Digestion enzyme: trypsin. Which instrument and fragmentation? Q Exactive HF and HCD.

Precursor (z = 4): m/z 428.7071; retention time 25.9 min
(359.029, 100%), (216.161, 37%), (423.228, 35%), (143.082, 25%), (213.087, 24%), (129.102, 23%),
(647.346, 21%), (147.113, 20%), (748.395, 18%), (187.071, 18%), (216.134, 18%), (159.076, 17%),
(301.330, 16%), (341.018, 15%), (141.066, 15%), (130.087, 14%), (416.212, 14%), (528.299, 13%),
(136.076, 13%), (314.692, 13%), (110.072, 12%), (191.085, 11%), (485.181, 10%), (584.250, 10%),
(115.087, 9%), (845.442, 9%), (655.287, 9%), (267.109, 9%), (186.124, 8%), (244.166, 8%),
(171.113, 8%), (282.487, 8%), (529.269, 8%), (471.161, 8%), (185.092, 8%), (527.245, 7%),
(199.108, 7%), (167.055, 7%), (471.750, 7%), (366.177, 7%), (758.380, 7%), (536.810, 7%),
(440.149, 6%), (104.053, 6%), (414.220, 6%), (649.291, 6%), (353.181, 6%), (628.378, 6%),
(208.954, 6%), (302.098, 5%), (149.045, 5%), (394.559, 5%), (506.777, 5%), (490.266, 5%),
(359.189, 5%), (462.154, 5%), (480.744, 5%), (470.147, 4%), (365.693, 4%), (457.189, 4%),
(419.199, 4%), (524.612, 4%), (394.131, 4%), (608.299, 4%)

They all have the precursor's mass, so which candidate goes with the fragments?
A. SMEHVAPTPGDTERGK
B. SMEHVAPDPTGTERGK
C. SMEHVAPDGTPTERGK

The answer is SMEHVAPDPTGTERGK, option B.

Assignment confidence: 99%
Peak annotations: 147.113 is y(1); 647.346 is y(6); 748.395 is y(7); 845.442 is y(8); 423.228 is y(8)^2; 282.487 is y(8)^3; 480.744 is y(9)^2; 529.269 is y(10)^2; 353.181 is y(10)^3; 485.181 is b(4); 584.250 is b(5); 655.287 is b(6); 129.102 is y(1)-H2O; 130.087 is y(1)-NH3; 186.124 is y(2)-H2O; 365.693 is y(7)-H2O^2; 414.220 is y(8)-H2O^2; 191.085 is a(2); 457.189 is a(4); 366.177 is int(EHV); 104.053 is immonium M; 110.072 is immonium H